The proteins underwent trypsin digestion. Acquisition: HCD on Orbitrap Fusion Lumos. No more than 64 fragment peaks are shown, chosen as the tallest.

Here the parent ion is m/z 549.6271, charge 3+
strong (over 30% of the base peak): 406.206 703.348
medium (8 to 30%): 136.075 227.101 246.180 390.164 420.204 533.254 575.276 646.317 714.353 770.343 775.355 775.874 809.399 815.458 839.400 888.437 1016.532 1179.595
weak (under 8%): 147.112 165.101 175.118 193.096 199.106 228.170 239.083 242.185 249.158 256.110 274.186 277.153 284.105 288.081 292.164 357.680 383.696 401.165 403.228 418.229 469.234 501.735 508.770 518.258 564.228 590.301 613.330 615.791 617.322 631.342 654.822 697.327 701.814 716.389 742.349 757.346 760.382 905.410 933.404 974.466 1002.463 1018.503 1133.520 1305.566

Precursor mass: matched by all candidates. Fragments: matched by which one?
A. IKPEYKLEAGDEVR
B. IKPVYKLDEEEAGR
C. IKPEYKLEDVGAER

It is A, IKPEYKLEAGDEVR. Matched b and y ions per candidate: 16 for A, 4 for B and 12 for C.

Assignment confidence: 0.99
Peak assignments: 136.075 is imm. Y; 175.118 is y1; 242.185 is b2; 274.186 is y2; 390.164 is internal-PEY; 401.165 is internal-GDEV; 403.228 is y3; 469.234 is y12³⁺; 508.770 is y9²⁺; 518.258 is y4; 575.276 is y5; 590.301 is y10²⁺; 613.330 is b5-H2O; 631.342 is b5; 646.317 is y6; 654.822 is y11²⁺; 703.348 is y12²⁺; 757.346 is y7-H2O; 760.382 is internal-PEYKLE; 775.355 is y7; 888.437 is y8; 1016.532 is y9; 1179.595 is y10